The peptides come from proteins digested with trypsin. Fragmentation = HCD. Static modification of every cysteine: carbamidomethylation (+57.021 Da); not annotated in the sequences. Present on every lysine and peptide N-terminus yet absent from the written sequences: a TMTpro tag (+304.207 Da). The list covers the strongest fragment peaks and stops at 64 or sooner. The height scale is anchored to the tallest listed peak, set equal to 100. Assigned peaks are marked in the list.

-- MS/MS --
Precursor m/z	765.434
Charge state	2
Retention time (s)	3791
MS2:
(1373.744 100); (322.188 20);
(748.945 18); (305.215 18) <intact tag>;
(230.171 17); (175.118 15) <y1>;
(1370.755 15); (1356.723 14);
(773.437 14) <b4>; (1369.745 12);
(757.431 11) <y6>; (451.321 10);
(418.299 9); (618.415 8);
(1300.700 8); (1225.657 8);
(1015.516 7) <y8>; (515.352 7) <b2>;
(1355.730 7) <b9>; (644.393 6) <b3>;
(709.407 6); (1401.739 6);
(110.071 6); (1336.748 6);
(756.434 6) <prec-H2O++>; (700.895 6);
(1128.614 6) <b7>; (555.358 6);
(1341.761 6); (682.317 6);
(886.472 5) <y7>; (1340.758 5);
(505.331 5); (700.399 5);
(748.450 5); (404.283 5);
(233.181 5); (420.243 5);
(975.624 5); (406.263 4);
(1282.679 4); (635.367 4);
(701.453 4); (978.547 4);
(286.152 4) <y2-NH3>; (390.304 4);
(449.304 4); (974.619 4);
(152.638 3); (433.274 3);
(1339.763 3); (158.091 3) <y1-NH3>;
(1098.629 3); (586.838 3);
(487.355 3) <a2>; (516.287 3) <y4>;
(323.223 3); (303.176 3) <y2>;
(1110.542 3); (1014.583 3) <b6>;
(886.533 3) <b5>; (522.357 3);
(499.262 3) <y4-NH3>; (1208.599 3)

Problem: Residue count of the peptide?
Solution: The peptide has 10 residues.

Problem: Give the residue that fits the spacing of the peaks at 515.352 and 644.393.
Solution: Taking the difference yields 129.041, in agreement with glutamate (E), residue mass 129.043.

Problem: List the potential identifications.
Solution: PIEELQNVQR, probability 0.99

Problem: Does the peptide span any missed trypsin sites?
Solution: No, none.